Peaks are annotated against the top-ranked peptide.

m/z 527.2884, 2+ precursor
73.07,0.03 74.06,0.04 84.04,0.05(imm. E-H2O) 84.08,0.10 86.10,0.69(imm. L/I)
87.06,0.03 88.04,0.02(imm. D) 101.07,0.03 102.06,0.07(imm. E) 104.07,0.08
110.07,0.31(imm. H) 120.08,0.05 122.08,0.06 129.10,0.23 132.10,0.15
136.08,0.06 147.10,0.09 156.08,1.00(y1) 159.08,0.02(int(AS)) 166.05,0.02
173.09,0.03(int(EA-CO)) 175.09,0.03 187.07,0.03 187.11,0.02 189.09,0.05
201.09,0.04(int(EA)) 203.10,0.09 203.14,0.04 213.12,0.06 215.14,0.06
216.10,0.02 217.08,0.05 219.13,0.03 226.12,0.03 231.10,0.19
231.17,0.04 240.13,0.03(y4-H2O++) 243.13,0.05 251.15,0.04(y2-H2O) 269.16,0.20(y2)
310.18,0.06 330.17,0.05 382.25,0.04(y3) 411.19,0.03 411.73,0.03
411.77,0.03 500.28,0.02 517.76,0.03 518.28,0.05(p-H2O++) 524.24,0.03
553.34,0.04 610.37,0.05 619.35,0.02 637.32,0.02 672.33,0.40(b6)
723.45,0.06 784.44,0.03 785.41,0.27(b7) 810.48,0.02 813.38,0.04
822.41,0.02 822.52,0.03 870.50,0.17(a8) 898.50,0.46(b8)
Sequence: REASIDILH
Match confidence: 0.95
Modified residues: none
Chemical formula: C45H76N14O15
Monoisotopic mass: 1052.5615 Da
Error: +0.7 ppm
Share of listed intensity explained: 62%
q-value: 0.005
From protein: 26S proteasome non-ATPase regulatory subunit 11 (PSMD11, O00231)
Position in protein: 20-28
Species: Homo sapiens
Residues the ladder does not order: R1-D6

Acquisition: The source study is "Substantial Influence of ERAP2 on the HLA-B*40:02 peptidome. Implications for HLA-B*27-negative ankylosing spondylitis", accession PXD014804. The sample under study is from Homo sapiens. Sample conditions: strain: HMy2.C1R transfected with HLA-B*40:02; material: B lymphoblastoid cells; extract: HLA class I-bound peptides (W6/32 immunoaffinity, acid elution). Which protease was used? None; the peptides were measured undigested. MS/MS on Q Exactive, fragmentation by HCD.